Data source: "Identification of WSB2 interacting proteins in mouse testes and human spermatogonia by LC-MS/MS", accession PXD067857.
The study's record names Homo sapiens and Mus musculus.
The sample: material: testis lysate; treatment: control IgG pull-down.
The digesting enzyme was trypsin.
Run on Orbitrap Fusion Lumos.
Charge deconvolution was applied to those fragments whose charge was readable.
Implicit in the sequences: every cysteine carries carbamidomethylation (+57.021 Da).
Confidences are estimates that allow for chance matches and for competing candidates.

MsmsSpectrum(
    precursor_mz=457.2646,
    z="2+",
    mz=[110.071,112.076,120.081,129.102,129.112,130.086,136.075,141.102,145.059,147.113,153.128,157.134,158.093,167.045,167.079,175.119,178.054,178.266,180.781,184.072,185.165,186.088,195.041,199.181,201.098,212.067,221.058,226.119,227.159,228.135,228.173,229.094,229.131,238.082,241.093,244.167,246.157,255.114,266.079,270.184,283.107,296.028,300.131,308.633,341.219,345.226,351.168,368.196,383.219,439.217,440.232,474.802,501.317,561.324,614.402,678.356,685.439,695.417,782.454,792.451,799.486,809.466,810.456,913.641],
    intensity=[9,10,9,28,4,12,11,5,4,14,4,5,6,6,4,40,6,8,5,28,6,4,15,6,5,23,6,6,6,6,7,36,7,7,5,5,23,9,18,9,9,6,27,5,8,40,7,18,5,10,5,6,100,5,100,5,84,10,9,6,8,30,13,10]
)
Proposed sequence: NNALK(+27.99)VAR (confidence 0.90)
Modifications: formylation on K5
Theoretical neutral mass: 912.5141 Da
Precursor mass error: +0.6 ppm
Explained intensity: 57%
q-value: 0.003
Protein: Myosin-10 (Myh10, Q61879)
Species: Mus musculus
Order not fixed by the main ion series: none
Peak identities: 175.119: y1, 246.157: y2, 345.226: y3, 501.317: y4, 614.402: y5, 685.439: y6, 799.486: y7, 229.094: b2, 300.131: b3, 158.093: y1-NH3, 229.131: y2-NH3, 782.454: y7-NH3, 212.067: b2-NH3, 283.107: b3-NH3, 201.098: a2, 186.088: NA internal, 270.184: LK(+27.99) internal, 341.219: ALK(+27.99) internal